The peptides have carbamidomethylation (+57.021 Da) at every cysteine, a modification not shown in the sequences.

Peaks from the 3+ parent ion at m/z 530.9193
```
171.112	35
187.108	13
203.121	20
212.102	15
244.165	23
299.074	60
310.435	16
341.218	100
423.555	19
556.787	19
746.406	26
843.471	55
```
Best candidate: AVDEM[Oxidation]ADPNYKPPK [very likely, 90%]
Mods: oxidation on M5 | Elemental formula: C69H107N17O24S | Monoisotopic mass: 1589.7396 Da | Mass error: -2.2 ppm | Share of listed intensity explained: 57% | Measured neutral mass: 1589.736 Da
Explained peaks: 244.165 is y2, 341.218 is y3, 843.471 is y7, 171.112 is b2, 212.102 is int. PN

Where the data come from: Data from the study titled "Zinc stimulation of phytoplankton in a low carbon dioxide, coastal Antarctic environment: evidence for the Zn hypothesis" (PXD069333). Conditions of this sample: organism: marine phytoplankton community (marine metagenome); material: seawater particulate biomass on GFF filter; setting: coastal Antarctic surface ocean, shipboard incubation. Digestion of the proteins employed trypsin. MS used: Orbitrap Fusion.